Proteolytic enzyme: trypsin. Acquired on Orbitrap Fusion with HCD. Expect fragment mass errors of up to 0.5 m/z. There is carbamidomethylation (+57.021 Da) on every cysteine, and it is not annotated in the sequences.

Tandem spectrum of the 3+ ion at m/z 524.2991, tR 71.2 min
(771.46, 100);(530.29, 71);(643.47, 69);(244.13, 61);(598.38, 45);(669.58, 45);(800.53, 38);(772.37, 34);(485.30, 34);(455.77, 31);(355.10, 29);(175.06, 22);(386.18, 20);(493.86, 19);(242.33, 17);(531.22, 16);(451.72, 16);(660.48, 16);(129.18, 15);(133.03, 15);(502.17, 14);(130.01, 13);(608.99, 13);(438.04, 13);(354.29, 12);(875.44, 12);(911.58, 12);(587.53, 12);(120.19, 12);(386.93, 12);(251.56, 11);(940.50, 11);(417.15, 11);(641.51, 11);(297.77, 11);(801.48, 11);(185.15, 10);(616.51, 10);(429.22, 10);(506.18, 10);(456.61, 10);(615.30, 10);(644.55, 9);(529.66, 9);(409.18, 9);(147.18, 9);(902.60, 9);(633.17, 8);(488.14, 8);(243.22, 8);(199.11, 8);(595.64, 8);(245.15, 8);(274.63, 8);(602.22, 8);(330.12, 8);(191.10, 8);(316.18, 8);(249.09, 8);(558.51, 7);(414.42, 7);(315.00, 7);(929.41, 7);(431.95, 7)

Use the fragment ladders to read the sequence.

The precursor, m/z 524.2991 with charge state 3+, has neutral mass 1569.875 Da.

Beginning at water plus a proton (19.018), read the y ions from the C-terminus:
y1 147.18: +128.16 = K/Q
y2 244.13: +96.95 = P
y4 485.30: +241.17 = a gap, perhaps K/Q + L/I
y5 598.38: +113.08 = L/I
y6 669.58: +71.20 = A
y7 800.53: +130.95 = M
Remaining mass between the last y ion and MH+: 770.35 = a gap, not read here

b ladder from the N-terminus, baseline proton = 1.007:
b ion 417.15: +416.14 = a gap, not read here
b ion 530.29: +113.14 = L/I
b ion 643.47: +113.18 = L/I
b ion 771.46: +127.99 = K/Q
b ion 902.60: +131.14 = M

Combined: <gap 416.14>LL(K/Q)MAL<gap 241.17>P(K/Q). These steps give only the mass of each gap. L = Leu or Ile.

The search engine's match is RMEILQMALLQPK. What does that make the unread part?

Gap 416.14 -> RME (416.184)
Gap 241.17 -> LQ (241.143)
Total: 1569.873 Da calculated, 1569.875 Da from the precursor.

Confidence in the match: very strong
Labelled peaks: 129.18 -> a1+ | 147.18 -> y1+ | 244.13 -> y2+ | 386.18 -> b6++ | 417.15 -> b3+ | 451.72 -> b7++ | 485.30 -> y4+ | 530.29 -> b4+ | 531.22 -> b4+ M+1 | 598.38 -> y5+ | 643.47 -> b5+ | 644.55 -> b5+ M+1 | 669.58 -> y6+ | 771.46 -> b6+ | 772.37 -> b6+ M+1 | 800.53 -> y7+ | 801.48 -> y7+ M+1 | 902.60 -> b7+ | 911.58 -> y8-NH3+